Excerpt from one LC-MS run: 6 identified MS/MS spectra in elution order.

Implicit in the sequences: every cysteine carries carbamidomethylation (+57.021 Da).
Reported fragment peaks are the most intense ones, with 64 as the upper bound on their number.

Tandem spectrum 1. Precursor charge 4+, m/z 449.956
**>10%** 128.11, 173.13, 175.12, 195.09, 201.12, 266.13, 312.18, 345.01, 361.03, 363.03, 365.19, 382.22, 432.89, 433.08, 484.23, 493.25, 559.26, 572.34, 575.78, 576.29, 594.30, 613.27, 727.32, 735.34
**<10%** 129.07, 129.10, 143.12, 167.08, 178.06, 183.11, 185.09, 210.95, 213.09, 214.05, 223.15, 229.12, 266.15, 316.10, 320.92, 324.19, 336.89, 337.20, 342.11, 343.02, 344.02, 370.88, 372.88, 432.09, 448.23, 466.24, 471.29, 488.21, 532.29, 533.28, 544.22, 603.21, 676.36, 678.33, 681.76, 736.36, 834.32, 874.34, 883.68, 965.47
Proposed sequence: GHAVQTVETM[+15.9949]NEGDHR (99%)
Mods: oxidation on M10
Elemental formula: C71H113N25O28S
Calculated monoisotopic mass: 1795.7908 Da
Bonds covered: 11 of 15
Species: Homo sapiens
Precursor neutral mass: 1795.795 Da
Fragment annotation:
175.12	y1
312.18	y2
484.23	y4
613.27	y5
727.32	y6
488.21	y8^2
195.09	b2
266.13	b3
365.19	b4
493.25	b5
594.30	b6
576.29	b6-18
337.20	a4
173.13	internal-TV-28
183.11	internal-TV-18
201.12	internal-TV
229.12	internal-VE

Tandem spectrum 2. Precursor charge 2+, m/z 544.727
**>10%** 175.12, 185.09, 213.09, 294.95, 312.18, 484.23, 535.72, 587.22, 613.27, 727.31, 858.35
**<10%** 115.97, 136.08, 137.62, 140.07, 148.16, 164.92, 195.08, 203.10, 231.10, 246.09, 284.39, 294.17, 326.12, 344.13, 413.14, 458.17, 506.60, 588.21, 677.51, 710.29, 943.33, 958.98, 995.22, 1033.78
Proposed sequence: ETMNEGDHR (99%)
Mods: none
Elemental formula: C41H65N15O18S
Calculated monoisotopic mass: 1087.4353 Da
Bonds covered: 6 of 8
Species: Homo sapiens
Precursor neutral mass: 1087.439 Da
Fragment annotation:
175.12	y1
312.18	y2
484.23	y4
613.27	y5
727.31	y6
858.35	y7
231.10	b2
294.17	y2-18
710.29	y6-17
213.09	b2-18
344.13	b3-18
458.17	b4-18
587.22	b5-18
203.10	a2
535.72	parent-18^2
246.09	internal-MN

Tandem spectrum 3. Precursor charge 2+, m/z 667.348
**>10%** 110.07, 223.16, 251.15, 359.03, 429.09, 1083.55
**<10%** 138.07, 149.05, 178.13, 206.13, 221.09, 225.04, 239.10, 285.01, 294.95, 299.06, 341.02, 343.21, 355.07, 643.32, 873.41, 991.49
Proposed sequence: HIPITEQGDAPR (90%)
Mods: none
Elemental formula: C57H92N18O19
Calculated monoisotopic mass: 1332.6786 Da
Bonds covered: 4 of 11
Species: Homo sapiens
Precursor neutral mass: 1332.681 Da
Fragment annotation:
343.21	y3
643.32	y6
873.41	y8
1083.55	y10
251.15	b2
991.49	b9
223.16	a2
110.07	imm(H)

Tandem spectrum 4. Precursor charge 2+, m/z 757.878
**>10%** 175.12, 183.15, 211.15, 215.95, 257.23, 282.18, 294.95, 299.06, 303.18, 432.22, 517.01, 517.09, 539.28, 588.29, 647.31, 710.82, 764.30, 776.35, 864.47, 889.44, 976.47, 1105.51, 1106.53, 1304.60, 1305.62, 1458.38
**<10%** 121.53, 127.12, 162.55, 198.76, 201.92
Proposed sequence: PIAQESLESQEQR (99%)
Mods: none
Elemental formula: C62H103N19O25
Calculated monoisotopic mass: 1513.7372 Da
Bonds covered: 10 of 12
Species: Homo sapiens
Precursor neutral mass: 1513.741 Da
Fragment annotation:
175.12	y1
303.18	y2
432.22	y3
647.31	y5
776.35	y6
889.44	y7
976.47	y8
1105.51	y9
1304.60	y11
211.15	b2
282.18	b3
539.28	b5
183.15	a2
1305.62	y11+i

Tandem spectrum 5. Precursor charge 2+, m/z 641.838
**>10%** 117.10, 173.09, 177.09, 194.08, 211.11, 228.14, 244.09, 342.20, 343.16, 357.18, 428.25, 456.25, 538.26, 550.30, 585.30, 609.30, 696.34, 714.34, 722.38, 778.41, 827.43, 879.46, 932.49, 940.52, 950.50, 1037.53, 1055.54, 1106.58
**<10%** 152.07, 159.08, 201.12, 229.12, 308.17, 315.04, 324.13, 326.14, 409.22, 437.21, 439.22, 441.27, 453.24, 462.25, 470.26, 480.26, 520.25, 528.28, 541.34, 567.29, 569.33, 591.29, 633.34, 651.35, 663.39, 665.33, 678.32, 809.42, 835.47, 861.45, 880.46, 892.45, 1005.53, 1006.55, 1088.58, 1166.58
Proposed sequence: VQDLIEGHLTAS (99%)
Mods: none
Elemental formula: C55H91N15O20
Calculated monoisotopic mass: 1281.6565 Da
Bonds covered: 9 of 11
Species: Homo sapiens
Precursor neutral mass: 1281.661 Da
Fragment annotation:
177.09	y2
528.28	y5
585.30	y6
714.34	y7
827.43	y8
940.52	y9
1055.54	y10
228.14	b2
343.16	b3
456.25	b4
569.33	b5
892.45	b8
1005.53	b9
1106.58	b10
159.08	y2-18
567.29	y6-18
696.34	y7-18
809.42	y8-18
1037.53	y10-18
1166.58	y11-17
211.11	b2-17
326.14	b3-17
439.22	b4-17
1088.58	b10-18
428.25	a4
541.34	a5
173.09	internal-TA
201.12	internal-DL-28
229.12	internal-DL
244.09	internal-QD
308.17	internal-GHL
324.13	internal-EGH
342.20	internal-DLI
357.18	internal-QDL
409.22	internal-GHLT
437.21	internal-IEGH
470.26	internal-QDLI

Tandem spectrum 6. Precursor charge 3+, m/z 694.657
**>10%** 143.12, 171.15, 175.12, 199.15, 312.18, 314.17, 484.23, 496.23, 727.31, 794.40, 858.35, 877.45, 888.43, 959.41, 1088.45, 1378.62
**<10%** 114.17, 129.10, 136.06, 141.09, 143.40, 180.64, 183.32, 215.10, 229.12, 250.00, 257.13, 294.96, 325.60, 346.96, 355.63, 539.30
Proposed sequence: GIMGHAVQTVETMNEGDHR (99%)
Mods: none
Elemental formula: C84H136N28O30S2
Calculated monoisotopic mass: 2080.9419 Da
Bonds covered: 9 of 18
Species: Homo sapiens
Precursor neutral mass: 2080.949 Da
Fragment annotation:
175.12	y1
312.18	y2
484.23	y4
727.31	y6
858.35	y7
959.41	y8
1088.45	y9
496.23	b5
794.40	b8
877.45	b9-18
143.12	a2
229.12	internal-VE

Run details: The biological source of the sample is Homo sapiens. The peptide ions were fragmented by HCD.